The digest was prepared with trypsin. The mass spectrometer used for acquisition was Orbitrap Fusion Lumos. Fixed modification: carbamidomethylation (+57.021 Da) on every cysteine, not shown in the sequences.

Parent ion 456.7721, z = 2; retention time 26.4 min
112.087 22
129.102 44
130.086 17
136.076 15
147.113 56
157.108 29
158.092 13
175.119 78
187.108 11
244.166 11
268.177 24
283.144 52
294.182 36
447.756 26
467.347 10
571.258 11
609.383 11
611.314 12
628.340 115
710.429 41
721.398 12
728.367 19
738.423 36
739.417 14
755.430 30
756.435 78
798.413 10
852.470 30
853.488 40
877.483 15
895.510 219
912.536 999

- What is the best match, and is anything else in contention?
  RKPINER (99%)

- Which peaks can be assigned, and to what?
  112.087 (imm. R-NH3), 157.108 (y1-H2O), 158.092 (y1-NH3), 175.119 (y1), 268.177 (b2-NH3), 609.383 (b5), 611.314 (y5-NH3), 628.340 (y5), 710.429 (a6), 721.398 (b6-NH3), 738.423 (b6), 756.435 (y6), 912.536 (p)